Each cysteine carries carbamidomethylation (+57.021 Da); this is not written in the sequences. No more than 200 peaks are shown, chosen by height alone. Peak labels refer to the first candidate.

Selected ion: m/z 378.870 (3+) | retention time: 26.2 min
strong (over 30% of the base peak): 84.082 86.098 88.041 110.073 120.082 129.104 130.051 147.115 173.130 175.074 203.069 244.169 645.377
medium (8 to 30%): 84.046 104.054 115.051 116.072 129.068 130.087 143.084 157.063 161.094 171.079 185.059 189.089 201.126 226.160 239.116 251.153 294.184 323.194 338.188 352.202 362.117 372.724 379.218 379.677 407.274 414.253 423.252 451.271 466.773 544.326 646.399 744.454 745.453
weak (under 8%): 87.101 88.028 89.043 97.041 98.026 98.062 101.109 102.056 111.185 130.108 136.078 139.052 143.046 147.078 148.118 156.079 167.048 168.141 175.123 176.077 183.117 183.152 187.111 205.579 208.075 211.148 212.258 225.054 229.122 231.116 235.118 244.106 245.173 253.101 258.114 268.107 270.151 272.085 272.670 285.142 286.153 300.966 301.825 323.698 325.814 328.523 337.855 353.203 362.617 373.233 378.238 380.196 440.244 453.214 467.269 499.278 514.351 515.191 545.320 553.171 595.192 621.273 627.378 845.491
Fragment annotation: 175.074 -> a2; 88.041 -> a1; 645.377 -> y5; 147.115 -> y1; 129.104 -> y1-H2O; 86.098 -> immonium L/I; 84.082 -> immonium K-NH3; 120.082 -> immonium F; 173.130 -> int. TV-CO; 110.073 -> immonium H; 203.069 -> b2; 185.059 -> b2-H2O; 201.126 -> int. TV; 744.454 -> y6; 130.087 -> y1-NH3; 161.094 -> int. ST-CO; 352.202 -> int. THL; 294.184 -> y2; 189.089 -> int. ST; 407.274 -> y3; 544.326 -> y4; 372.724 -> y6++; 423.252 -> y7++; 323.194 -> y5++; 466.773 -> y8++; 338.188 -> int. VTH; 239.116 -> int. TH; 171.079 -> int. ST-H2O; 251.153 -> int. HL; 451.271 -> int. VTHL; 745.453 -> y6 13C; 414.253 -> y7-H2O++; 323.698 -> y5++ 13C; 272.670 -> y4++; 845.491 -> y7; 130.108 -> y1-H2O 13C; 183.117 -> int. TV-H2O; 176.077 -> a2 13C; 148.118 -> y1 13C; 627.378 -> y5-H2O; 272.085 -> b3-H2O; 87.101 -> immonium L/I 13C; 353.203 -> int. THL 13C; 101.109 -> immonium K; 89.043 -> a1 13C
First choice: DSSTVTHLFK (secure)
Chemical formula: C50H79N13O17; Theoretical neutral mass: 1133.5717 Da; Source protein: Proteasome subunit alpha type-6 (PSMA6, P60900); Taxon: Homo sapiens; Neutral mass: 1133.588 Da; Termini: one end was not made by the enzyme; Order taken from the database: D1-S2

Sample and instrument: The specimen is from Homo sapiens. The sample: strain: HK-2; material: cells; treatment: sodium oxalate. The proteins had been digested by trypsin. Fragmentation: HCD; instrument: Q Exactive.